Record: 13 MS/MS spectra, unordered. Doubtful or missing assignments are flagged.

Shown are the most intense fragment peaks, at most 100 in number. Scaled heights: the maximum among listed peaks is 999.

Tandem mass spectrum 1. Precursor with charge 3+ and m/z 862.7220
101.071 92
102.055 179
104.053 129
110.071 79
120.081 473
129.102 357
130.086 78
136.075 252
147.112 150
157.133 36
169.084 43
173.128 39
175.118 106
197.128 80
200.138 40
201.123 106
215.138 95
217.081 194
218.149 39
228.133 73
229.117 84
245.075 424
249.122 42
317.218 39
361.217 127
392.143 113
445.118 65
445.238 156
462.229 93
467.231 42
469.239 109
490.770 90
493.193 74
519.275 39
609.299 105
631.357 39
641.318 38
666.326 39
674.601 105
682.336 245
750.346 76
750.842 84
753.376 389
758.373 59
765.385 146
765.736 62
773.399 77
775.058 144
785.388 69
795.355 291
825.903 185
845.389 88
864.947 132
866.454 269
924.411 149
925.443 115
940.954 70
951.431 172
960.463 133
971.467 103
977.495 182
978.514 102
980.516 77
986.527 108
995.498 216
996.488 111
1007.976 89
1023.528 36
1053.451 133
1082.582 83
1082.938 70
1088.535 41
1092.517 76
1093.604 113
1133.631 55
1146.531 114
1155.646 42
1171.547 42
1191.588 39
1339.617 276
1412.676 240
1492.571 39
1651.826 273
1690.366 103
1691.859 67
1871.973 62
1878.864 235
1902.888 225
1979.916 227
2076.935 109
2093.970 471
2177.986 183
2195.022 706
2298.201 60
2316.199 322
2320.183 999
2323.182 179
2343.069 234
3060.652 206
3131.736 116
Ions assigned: no ion series assigned
Sequences that fit: no confident match

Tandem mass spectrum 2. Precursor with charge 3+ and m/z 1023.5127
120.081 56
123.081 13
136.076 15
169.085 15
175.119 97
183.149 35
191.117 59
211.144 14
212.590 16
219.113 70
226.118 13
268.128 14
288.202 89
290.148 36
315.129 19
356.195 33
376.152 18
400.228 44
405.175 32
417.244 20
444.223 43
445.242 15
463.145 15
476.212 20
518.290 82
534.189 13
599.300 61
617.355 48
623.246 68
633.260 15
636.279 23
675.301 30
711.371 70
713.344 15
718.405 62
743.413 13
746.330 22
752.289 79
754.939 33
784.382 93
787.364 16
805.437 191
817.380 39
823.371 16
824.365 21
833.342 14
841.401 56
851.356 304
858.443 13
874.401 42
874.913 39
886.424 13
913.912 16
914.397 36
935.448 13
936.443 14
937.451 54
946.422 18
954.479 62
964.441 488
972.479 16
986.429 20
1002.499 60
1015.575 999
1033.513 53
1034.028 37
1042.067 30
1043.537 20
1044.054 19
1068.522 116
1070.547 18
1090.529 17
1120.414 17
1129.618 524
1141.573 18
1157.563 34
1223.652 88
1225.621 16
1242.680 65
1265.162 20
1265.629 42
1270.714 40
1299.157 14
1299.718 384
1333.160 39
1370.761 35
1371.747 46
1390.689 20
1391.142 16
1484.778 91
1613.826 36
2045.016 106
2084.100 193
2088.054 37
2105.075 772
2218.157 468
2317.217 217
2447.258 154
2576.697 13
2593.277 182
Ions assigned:
- 175.12: y1 +R
- 288.20: y2 +L
- 417.24: y3 +E
- 518.29: y4 +T
- 617.36: y5 +V
- 718.41: y6 +T
- 805.44: y7 +S
- 1015.58: y9 +PI
- 1129.62: y10 +N
- 1299.72: y12 +GL
- 1370.76: y13 +A
- 2105.08: y20
- 2218.16: y21 +I
- 2317.22: y22 +V
- 219.11: b2 +AF
- 290.15: b3 +A
- 405.18: b4 +D
- 476.21: b5 +A
- 623.25: b6 +M[+15.9949]
- 752.29: b7 +E
- 851.36: b8 +V
- 964.44: b9 +I
- 2088.05: y20-NH3
- 787.36: b8-CH4SO
- 833.34: b8-H2O
- 946.42: b9-H2O
- 191.12: a2
- 936.44: a9
- 183.15: int IP-CO
- 211.14: int IP
- 376.15: int M[+15.9949]EV
- 463.15: int DAM[+15.9949]E
- 120.08: imm. F
Sequences that fit:
1. AFADAM[+15.9949]EVIPSTLAENAGLNPISTVTELR and a sodium ion in place of a proton (+21.982 Da), position not fixed by the fragments (0.90)

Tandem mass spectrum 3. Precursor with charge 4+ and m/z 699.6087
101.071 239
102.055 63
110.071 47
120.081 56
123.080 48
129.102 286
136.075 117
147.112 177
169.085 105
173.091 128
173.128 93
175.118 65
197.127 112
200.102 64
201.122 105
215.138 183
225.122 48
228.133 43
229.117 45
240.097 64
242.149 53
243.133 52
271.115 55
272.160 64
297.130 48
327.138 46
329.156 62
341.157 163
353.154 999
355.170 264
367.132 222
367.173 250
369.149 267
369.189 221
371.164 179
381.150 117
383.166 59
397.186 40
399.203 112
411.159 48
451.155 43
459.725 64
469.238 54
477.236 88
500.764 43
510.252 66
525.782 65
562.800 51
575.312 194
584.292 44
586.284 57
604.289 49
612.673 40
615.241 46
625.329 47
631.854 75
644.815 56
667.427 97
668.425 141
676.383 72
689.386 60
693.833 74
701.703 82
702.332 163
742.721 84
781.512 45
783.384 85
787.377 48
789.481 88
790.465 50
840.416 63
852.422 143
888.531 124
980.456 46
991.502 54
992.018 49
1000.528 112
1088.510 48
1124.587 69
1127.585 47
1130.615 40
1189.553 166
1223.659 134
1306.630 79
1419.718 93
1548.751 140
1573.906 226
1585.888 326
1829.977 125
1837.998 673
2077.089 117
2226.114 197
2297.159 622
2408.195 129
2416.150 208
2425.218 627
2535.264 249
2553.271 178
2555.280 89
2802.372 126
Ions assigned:
- 215.14: y1 +K[+68.0262]
- 1000.53: y8
- 500.76: y8^2+
- 2226.11: y19
- 742.72: y19^3+
- 2297.16: y20 +A
- 2425.22: y21 +Q
- 2553.27: y22 +Q
- 243.13: b2 +EL
- 197.13: y1-H2O
- 2408.20: y21-NH3
- 2535.26: y22-H2O
- 225.12: b2-H2O
- 852.42: b8-H2O
- 102.06: a1
- 369.19: int RPD
- 101.07: imm. Q
- 120.08: imm. F
Sequences that fit:
1. ELQQAQTARPDSTQIQPKPGFC[+57.0215]VK[+68.0262] (0.20)
2. ELQQAQTARPDSTQIQPK[+68.0262]PGFC[+57.0215]VK (0.20)

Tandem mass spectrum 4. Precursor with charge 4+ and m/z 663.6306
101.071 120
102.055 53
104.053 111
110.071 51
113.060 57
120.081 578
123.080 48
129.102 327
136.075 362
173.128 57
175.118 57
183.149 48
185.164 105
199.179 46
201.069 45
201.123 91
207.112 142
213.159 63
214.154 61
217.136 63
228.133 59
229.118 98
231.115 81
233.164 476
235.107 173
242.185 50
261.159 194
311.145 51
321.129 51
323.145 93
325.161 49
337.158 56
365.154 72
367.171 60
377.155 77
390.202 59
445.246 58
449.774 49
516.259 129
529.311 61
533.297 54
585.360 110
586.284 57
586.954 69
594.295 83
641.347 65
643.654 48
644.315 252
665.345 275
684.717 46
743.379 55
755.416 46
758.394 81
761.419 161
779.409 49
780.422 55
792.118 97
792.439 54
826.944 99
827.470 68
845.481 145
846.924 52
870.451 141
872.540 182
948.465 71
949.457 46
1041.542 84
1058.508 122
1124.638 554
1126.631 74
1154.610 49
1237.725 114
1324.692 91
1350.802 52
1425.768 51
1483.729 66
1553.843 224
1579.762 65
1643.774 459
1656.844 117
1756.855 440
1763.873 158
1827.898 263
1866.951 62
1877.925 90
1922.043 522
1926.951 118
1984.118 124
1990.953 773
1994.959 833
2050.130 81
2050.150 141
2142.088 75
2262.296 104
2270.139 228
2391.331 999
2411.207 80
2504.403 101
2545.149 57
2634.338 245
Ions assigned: no ion series assigned
Sequences that fit: no confident match

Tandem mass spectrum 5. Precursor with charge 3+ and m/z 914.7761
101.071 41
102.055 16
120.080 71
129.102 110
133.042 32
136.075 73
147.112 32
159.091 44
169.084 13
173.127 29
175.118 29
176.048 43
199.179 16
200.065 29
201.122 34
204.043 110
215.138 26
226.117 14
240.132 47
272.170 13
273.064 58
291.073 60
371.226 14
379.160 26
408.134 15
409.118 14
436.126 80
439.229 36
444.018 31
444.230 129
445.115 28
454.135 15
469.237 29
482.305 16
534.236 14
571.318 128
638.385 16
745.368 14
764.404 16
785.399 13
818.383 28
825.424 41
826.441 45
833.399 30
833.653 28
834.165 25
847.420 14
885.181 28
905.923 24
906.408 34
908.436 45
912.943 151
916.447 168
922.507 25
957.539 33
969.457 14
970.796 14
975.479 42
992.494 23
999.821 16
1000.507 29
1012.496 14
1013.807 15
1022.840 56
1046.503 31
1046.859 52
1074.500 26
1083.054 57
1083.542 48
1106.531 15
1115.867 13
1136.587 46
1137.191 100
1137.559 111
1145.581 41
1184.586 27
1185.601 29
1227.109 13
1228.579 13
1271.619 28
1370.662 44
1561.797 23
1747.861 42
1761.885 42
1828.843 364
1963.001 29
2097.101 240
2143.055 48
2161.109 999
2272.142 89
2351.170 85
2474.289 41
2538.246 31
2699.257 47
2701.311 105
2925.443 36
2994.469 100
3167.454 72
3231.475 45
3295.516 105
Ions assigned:
- 175.12: y1 +R
- 272.17: y2 +P
- 482.31: y4 +PI
- 957.54: y9
- 1963.00: y18
- 2161.11: y20 +PT
- 204.04: b1 +[+43.0058]-C[+57.0215]
- 291.07: b2 +S
- 454.14: b3 +Y
- 2097.10: y20-CH4SO
- 2272.14: y21-NH3
- 273.06: b2-H2O
- 436.13: b3-H2O
- 176.05: a1
- 379.16: int SYQ
- 101.07: imm. Q
- 102.06: imm. E
- 120.08: imm. F
- 133.04: imm. C(cam)
- 136.08: imm. Y
Sequences that fit:
1. [+43.0058]-C[+57.0215]SYQPTM[+15.9949]EGVHTVHVTFAGVPIPR (0.40)

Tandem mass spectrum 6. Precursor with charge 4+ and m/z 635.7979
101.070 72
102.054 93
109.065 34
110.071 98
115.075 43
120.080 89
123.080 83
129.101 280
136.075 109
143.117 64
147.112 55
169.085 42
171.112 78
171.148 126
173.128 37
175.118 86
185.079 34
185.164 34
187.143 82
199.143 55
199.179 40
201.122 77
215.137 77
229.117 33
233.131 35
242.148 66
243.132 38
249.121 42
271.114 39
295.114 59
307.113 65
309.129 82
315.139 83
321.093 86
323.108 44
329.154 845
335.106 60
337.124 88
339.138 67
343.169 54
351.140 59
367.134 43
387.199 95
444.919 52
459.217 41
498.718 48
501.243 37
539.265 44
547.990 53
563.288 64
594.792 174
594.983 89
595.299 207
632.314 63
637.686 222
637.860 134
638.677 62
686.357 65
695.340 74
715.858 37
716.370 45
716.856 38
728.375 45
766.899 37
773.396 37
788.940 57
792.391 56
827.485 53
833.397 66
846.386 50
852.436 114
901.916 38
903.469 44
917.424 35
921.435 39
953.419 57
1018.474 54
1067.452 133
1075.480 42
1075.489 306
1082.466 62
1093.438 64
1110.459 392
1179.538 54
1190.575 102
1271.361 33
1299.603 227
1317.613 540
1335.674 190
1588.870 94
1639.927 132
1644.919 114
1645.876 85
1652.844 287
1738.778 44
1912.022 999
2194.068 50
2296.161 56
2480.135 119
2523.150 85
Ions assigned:
- 175.12: y1 +R
- 501.24: y3 +YY
- 686.36: y5 +GK
- 846.39: y6 +C[+57.0215]
- 917.42: y7 +A
- 459.22: y7^2+
- 1018.47: y8 +T
- 1075.49: y9 +G
- 594.79: y10^2+ +L
- 1317.61: y11 +E
- 715.86: y12^2+ +I
- 901.92: y16^2+
- 498.72: b9^2+
- 1110.46: b10 +N
- 1299.60: y11-H2O
- 1093.44: b10-NH3
- 1082.47: a10
- 102.05: imm. E
- 110.07: imm. H
- 136.08: imm. Y
- 595.30: y10^2+ isotope
Sequences that fit:
1. [+43.0058]-TGVHHYSGNNIELGTAC[+57.0215]GKYYR (0.40)

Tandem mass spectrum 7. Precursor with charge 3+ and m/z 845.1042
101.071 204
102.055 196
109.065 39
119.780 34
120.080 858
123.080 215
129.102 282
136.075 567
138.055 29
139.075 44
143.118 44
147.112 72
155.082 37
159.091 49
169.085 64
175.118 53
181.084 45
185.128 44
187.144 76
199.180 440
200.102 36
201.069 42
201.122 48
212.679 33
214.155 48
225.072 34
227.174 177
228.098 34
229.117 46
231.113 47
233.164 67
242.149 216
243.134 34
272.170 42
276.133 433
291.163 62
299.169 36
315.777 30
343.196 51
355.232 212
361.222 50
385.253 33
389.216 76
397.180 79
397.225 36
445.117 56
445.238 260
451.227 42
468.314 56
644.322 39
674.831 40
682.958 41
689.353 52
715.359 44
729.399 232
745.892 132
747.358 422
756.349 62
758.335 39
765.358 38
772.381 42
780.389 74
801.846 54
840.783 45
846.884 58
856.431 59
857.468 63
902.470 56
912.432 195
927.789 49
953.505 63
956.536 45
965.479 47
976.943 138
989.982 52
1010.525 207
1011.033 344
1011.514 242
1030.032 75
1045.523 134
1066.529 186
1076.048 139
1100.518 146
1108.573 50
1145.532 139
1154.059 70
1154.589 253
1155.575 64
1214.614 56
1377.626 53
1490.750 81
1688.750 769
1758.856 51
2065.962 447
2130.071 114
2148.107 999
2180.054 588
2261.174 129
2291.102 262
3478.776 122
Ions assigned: no ion series assigned
Sequences that fit: no confident match

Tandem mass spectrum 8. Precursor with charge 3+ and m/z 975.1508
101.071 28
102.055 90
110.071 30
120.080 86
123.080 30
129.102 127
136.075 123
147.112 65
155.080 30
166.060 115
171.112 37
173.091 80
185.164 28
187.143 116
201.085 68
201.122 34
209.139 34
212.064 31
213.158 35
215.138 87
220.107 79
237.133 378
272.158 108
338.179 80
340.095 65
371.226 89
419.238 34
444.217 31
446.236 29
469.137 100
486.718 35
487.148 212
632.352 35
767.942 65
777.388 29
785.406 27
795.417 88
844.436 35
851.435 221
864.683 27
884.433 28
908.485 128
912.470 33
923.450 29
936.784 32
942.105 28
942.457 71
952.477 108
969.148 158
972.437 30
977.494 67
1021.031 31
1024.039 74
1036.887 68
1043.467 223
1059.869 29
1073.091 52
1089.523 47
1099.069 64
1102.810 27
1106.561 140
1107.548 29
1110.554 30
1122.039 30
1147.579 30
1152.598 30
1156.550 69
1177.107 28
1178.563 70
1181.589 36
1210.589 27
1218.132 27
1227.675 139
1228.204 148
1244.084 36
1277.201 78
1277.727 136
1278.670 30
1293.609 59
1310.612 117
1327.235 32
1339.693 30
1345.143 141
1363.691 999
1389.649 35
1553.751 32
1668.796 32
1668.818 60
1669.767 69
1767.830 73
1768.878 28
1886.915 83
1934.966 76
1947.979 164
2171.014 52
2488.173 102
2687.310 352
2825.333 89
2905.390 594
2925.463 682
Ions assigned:
- 147.11: y1 +K
- 632.35: y5
- 795.42: y6 +Y
- 908.49: y7 +L
- 1553.75: y12
- 777.39: y12^2+
- 1668.82: y13 +D
- 884.43: y14^2+ +V
- 1122.04: y18^2+
- 1244.08: y20^2+ +ED
- 1293.61: y21^2+ +V
- 2687.31: y22 +T
- 237.13: b2 +VH
- 338.18: b3 +T
- 972.44: b8
- 486.72: b8^2+
- 1043.47: b9 +A
- 1156.55: b10 +I
- 129.10: y1-H2O
- 371.23: y3-H2O
- 446.24: y7-NH3^2+
- 1934.97: y16-NH3
- 419.24: b4-H2O
- 209.14: a2
- 969.15: precursor-H2O^3+
- 101.07: imm. Q
- 102.06: imm. E
- 110.07: imm. H
- 136.08: imm. Y
Sequences that fit:
1. VHTVEDYQAIVDAEW[+31.9898]NILYDKLEK (0.35)

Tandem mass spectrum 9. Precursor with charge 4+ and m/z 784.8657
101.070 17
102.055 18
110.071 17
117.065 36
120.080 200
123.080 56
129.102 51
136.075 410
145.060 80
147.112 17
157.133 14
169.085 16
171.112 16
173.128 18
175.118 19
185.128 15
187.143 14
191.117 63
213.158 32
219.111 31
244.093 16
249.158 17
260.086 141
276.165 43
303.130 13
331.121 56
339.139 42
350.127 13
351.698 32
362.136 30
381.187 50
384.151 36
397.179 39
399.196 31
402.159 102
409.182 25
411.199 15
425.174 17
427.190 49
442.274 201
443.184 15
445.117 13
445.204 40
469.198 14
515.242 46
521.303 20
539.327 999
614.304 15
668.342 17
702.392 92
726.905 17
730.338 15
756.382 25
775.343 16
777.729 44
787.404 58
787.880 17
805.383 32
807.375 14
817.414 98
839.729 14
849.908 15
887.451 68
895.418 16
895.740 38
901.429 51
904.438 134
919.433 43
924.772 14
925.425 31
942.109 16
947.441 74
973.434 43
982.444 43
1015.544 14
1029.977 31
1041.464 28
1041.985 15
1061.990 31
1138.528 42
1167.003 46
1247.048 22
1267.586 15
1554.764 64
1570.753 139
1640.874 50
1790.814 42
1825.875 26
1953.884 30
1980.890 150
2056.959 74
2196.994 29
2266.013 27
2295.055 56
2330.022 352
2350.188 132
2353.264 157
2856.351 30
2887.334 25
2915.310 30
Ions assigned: no ion series assigned
Sequences that fit: none found

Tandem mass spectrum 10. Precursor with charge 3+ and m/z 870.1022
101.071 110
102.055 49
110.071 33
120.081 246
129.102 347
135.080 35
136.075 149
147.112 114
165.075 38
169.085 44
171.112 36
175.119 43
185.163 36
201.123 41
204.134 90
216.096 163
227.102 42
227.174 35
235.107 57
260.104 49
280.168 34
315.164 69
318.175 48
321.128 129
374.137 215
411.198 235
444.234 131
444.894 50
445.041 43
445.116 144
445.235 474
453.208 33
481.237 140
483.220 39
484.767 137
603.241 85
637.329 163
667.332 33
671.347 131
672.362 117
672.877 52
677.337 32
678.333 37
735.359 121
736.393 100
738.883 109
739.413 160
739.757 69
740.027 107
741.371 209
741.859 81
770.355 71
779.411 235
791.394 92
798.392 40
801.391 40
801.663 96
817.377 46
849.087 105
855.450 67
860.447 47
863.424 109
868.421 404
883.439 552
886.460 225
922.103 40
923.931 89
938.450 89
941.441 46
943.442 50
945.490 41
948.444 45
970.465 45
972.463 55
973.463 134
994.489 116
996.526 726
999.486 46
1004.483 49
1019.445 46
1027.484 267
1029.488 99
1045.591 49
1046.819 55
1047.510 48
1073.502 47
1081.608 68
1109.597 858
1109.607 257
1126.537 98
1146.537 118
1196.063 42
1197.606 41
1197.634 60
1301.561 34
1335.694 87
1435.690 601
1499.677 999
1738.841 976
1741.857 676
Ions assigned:
- 147.11: y1 +K
- 204.13: y2 +G
- 318.18: y3 +N
- 481.24: y4 +Y
- 637.33: y6 +GV
- 736.39: y7 +V
- 1499.68: y14
- 863.42: y16^2+ +IL
- 770.36: b6
- 883.44: b7 +I
- 996.53: b8 +I
- 1109.61: b9 +L
- 1335.69: b11 +PE
- 1741.86: b15
- 129.10: y1-H2O
- 855.45: a7
- 1081.61: a9
- 102.06: imm. E
- 110.07: imm. H
- 136.08: imm. Y
Sequences that fit:
1. THLRDM[+15.9949]IILPEM[+31.9898]VGSMVGVYNGK (0.65)
2. THLRDM[+15.9949]IILPEMVGSM[+31.9898]VGVYNGK (0.25)

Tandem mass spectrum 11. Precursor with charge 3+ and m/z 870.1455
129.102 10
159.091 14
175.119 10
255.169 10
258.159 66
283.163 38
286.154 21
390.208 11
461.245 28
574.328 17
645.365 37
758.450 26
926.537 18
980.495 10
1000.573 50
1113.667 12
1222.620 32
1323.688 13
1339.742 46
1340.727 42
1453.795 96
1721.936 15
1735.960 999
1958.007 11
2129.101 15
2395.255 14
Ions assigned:
- 1958.01: y17
- 2395.26: y22
- 129.10: y1-H2O
Sequences that fit:
1. VLPAVGISYVVYENMKQTLGVAQK as its M+1 isotope (0.50)
2. LISEQLQQLHLGNHSRPASRAPR (0.10)

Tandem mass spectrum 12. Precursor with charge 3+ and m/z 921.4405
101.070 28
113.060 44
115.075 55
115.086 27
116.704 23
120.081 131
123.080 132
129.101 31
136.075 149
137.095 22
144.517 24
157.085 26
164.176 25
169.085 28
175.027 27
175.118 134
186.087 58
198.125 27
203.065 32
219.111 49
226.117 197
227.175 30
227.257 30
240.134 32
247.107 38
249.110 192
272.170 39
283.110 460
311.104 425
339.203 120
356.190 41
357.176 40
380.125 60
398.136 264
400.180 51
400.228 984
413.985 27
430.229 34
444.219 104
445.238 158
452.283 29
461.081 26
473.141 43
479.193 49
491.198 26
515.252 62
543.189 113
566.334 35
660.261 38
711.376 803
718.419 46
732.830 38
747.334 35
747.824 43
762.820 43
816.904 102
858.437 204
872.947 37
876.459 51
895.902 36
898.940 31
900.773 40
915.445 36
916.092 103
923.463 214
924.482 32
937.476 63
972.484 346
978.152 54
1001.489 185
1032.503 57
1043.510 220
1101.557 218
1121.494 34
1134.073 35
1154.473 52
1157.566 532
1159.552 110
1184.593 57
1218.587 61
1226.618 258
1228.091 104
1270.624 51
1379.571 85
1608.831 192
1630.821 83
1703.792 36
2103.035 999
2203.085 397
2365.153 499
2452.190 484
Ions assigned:
- 175.12: y1 +R
- 400.23: y3 +PQ
- 515.25: y4 +D
- 711.38: y6 +PV
- 356.19: y6^2+
- 858.44: y7 +F
- 972.48: y8 +N
- 1043.51: y9 +A
- 1157.57: y10 +N
- 1608.83: y14
- 1001.49: y17^2+ +E[+21.9819]EL
- 2103.04: y18 +T
- 1101.56: y19^2+ +V
- 2365.15: y20 +Y
- 2452.19: y21 +S
- 1226.62: y21^2+
- 311.10: b2 +M[+15.9949]Y
- 398.14: b3 +S
- 660.26: b5 +YV
- 1154.47: b9
- 1379.57: b11 +PQ
- 247.11: b2-CH4SO
- 380.13: b3-H2O
- 543.19: b4-H2O
- 283.11: a2
- 915.45: precursor-H2O^3+
- 186.09: int NA
- 226.12: int PQ
- 227.18: int LI
- 339.20: int LPQ
- 452.28: int LPQL
- 101.07: imm. Q
- 120.08: imm. F
- 136.08: imm. Y
Sequences that fit:
1. M[+15.9949]YSYVTEELPQLINANFPVDPQR and a sodium ion in place of a proton (+21.982 Da), position not fixed by the fragments (0.90)

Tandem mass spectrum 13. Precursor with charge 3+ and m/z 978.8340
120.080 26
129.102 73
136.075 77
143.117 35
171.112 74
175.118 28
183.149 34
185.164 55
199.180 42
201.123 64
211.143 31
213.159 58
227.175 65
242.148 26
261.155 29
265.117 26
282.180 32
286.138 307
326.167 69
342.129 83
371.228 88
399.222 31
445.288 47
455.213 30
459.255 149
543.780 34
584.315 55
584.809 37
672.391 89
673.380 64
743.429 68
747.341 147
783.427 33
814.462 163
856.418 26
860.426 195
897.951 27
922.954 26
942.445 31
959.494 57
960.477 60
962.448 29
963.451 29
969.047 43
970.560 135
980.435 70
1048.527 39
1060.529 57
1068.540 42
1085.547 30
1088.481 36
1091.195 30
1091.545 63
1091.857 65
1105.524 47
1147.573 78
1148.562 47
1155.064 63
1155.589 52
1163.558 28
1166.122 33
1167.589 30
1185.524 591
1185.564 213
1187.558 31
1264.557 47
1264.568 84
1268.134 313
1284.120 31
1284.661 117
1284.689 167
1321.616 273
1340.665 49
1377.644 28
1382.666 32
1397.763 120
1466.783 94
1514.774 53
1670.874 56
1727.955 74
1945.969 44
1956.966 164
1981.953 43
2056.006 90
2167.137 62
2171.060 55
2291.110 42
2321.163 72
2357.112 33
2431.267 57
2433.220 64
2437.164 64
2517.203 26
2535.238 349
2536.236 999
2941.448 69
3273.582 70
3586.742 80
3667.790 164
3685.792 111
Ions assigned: no ion series assigned
Sequences that fit: unidentified

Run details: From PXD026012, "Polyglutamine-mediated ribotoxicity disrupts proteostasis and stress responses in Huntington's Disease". Organisms in this study: Homo sapiens and Mus musculus. The study asks how polyglutamine-expanded huntingtin disrupts translation, leading to ribosome pausing, collisions and eIF5A depletion in Huntington's disease models. Proteomics was done on isolated polysomes, including RNase-digested polysomes, and on detergent-resistant aggregate fractions from HD mouse brain and cultured cells. Cleaved with trypsin. Fragment m/z values are singly charged equivalents where a charge could be assigned, and as recorded otherwise.